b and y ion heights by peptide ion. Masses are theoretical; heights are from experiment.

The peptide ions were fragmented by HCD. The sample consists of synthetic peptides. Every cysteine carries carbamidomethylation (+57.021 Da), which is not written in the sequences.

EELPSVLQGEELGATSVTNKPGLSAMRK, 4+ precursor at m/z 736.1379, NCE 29
147.113 -- 10 y1
259.092 -- 75 b2
372.177 -- 19 b3
497.277 -- 5 y14(3+)
520.956 -- 5 y15(3+)
551.313 -- 8 y10(2+)
592.324 -- 8 y5
601.837 -- 30 y11(2+)
651.372 -- 29 y12(2+)
655.330 -- 28 b6
694.888 -- 45 y13(2+)
745.411 -- 56 y14(2+)
763.074 -- 9 y22(3+)
768.414 -- 10 b7
780.930 -- 28 y15(2+)
809.441 -- 100 y16(2+)
857.458 -- 84 y25(3+)
859.482 -- 50 y8
865.983 -- 20 y17(2+)
930.504 -- 27 y18(2+)
932.480 -- 8 b27(3+)
1023.536 -- 38 y20(2+)
1087.565 -- 16 y21(2+)
1144.107 -- 8 y22(2+)
1211.579 -- 9 b11

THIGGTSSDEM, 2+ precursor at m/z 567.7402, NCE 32
150.058 -- 100 y1
239.114 -- 58 b2
279.101 -- 7 y2
327.664 -- 2 b7(2+)
352.198 -- 54 b3
409.219 -- 10 b4
428.693 -- 4 b9(2+)
466.241 -- 12 b5
493.215 -- 3 b10(2+)
567.289 -- 53 b6
654.321 -- 14 b7
741.353 -- 14 b8
856.380 -- 95 b9
985.422 -- 62 b10

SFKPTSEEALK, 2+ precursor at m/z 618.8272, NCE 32
147.113 -- 7 y1
235.108 -- 4 b2
260.197 -- 3 y2
331.234 -- 4 y3
363.203 -- 1 b3
437.729 -- 6 y8(2+)
453.714 -- 1 b8(2+)
460.277 -- 4 y4
489.232 -- 1 b9(2+)
501.777 -- 22 y9(2+)
561.303 -- 1 b5
575.311 -- 1 y10(2+)
589.319 -- 1 y5
648.335 -- 1 b6
676.351 -- 4 y6
777.399 -- 7 y7
874.452 -- 100 y8
906.420 -- 1 b8
977.457 -- 3 b9
1002.547 -- 6 y9
1090.542 -- 1 b10